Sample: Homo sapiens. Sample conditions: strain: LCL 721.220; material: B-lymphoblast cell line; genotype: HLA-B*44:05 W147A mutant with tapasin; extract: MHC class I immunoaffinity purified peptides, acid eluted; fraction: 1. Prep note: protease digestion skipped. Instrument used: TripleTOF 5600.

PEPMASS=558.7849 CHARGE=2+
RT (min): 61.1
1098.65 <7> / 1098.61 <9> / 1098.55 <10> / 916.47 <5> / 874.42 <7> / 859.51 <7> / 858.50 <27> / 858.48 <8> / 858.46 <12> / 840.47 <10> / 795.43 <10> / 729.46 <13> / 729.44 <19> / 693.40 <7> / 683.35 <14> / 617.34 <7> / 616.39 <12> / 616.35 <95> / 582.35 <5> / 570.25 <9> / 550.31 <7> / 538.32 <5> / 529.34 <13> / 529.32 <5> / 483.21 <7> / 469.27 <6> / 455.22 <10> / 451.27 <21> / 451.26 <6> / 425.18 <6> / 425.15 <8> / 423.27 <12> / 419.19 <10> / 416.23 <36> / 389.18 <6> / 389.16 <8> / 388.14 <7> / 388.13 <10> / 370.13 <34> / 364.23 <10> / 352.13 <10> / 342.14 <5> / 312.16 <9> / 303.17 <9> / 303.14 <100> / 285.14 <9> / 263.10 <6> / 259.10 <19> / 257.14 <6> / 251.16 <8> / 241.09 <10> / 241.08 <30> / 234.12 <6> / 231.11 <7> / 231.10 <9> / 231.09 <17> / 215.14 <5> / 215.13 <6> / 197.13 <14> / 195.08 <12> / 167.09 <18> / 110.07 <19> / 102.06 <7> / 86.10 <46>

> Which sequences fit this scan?
1. EEEISLIHF, probability 0.99

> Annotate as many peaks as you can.
86.10 -> imm L/I | 102.06 -> a1 | 110.07 -> imm H | 231.10 -> a2 | 241.08 -> b2-H2O | 259.10 -> b2 | 285.14 -> y2-H2O | 303.14 -> y2 | 370.13 -> b3-H2O | 388.14 -> b3 | 416.23 -> y3 | 451.27 -> int SLIH | 483.21 -> b4-H2O | 529.32 -> y4 | 570.25 -> b5-H2O | 616.35 -> y5 | 729.44 -> y6 | 840.47 -> y7-H2O | 858.48 -> y7

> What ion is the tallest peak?
The annotation at m/z 303.14 is y2, which stands for the last 2 residues (HF), charge 1+.

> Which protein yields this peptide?
Protein-S-isoprenylcysteine O-methyltransferase (ICMT, O60725), residues 250 to 258.

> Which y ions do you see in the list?
y2, y3, y4, y5, y6 and y7.

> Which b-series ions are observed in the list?
b2 and b3.